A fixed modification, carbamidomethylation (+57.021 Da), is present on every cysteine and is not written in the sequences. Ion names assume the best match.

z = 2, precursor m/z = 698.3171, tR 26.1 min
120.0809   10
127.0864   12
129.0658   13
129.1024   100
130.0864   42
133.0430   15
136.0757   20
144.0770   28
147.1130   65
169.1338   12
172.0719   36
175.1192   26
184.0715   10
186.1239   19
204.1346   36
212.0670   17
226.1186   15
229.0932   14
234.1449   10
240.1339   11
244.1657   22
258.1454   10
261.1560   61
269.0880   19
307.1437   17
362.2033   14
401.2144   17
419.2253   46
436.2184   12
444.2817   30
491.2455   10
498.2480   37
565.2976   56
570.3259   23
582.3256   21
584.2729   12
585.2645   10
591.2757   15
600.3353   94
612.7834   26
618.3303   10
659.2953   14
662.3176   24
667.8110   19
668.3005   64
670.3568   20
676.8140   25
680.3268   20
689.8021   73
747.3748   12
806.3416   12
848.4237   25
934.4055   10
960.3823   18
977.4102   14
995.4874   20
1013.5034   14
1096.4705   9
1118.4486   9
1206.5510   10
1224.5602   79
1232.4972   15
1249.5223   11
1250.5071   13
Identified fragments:
y1	147.1130
y2	204.1346
y3	261.1560
y4	362.2033
y5	419.2253
y7	591.2757
y8	747.3748
y9	848.4237
y10	995.4874
y10(2+)	498.2480
y12(2+)	584.2729
y13	1224.5602
y13(2+)	612.7834
b1	172.0719
b2	229.0932
b9	977.4102
b13	1249.5223
y1-H2O	129.1024
y1-NH3	130.0864
y2-H2O	186.1239
y5-H2O	401.2144
y13-H2O	1206.5510
b2-NH3	212.0670
b3-NH3	269.0880
b9-NH3	960.3823
b11-NH3	1118.4486
b13-NH3	1232.4972
a1	144.0770
parent-NH3(2+)	689.8021
F immonium	120.0809
Candidate: [+43.0058]-QGGDFTRGDGTGGK
Reliability: 0.99
Mods: carbamylation on the N-terminus
Calculated monoisotopic mass: 1394.6175 Da
Protein: Peptidyl-prolyl cis-trans isomerase B (PPIB, P23284)
Protein positions: 103-116

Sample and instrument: Derived from Homo sapiens. Sample conditions: clinical group: histologically normal; time: fetal; material: liver; extract: basic reversed-phase peptide fractionation; method: basic reversed-phase fractionation, LTQ Orbitrap Elite; fraction: 01. The experiment used HCD for fragmentation.